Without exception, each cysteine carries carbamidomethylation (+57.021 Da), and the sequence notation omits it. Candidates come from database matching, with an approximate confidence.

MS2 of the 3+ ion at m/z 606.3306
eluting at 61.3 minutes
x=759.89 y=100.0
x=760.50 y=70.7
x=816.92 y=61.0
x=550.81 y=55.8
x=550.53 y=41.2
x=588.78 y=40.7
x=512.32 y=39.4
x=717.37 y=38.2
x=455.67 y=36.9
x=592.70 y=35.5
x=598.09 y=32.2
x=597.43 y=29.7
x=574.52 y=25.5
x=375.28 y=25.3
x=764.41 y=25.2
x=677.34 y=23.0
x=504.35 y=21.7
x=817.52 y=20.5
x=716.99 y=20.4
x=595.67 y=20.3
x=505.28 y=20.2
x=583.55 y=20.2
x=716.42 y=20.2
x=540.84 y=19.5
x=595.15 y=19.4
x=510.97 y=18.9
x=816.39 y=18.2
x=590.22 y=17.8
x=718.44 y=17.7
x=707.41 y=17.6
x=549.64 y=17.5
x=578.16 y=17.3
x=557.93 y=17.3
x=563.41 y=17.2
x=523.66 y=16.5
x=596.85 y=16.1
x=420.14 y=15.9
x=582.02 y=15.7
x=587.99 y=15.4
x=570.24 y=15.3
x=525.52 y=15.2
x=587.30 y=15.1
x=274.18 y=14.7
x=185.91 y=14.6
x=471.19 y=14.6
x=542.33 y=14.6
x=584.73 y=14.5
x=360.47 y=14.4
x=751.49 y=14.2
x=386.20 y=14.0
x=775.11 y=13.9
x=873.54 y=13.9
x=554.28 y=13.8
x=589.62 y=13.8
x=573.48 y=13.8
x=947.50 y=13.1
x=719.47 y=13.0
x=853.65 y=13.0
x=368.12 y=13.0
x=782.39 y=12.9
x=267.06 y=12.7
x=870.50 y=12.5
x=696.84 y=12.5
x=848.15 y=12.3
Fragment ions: {"y(2) +VR": 274.18, "y(3) +T": 375.28, "y(4) +E": 504.35, "y(8)": 947.50, "y(10)++ +TV": 574.52, "y(13)++ +GKV": 716.42, "y(14)++ +S": 759.89, "y(15)++ +L": 816.92, "y(16)++ +N": 873.54, "b(9)": 870.50, "b(11)++ +ND": 550.53, "y(5)-H2O": 587.30, "b(4)-H2O": 368.12, "b(6)-NH3": 554.28, "b(12)-H2O++": 598.09, "b(4) or b(8)++": 386.20}
ID: ANLSGKVTVNDITETVR
Probability: 0.99
Mods: none | Theoretical neutral mass: 1815.9690 Da | Precursor mass error: +0.5 ppm | Share of listed intensity explained: 30% | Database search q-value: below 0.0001 | Protein's organism: Escherichia coli

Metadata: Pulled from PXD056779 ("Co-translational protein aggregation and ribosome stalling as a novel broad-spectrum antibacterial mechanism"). Sample species: Escherichia coli. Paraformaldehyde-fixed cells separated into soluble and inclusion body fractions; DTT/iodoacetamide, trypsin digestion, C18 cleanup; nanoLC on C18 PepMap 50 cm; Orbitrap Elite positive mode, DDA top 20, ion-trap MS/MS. Sample conditions: material: cells. Digestion: trypsin. Instrument | LTQ Orbitrap Elite. Low-resolution MS/MS; allow 0.5 m/z on fragment masses.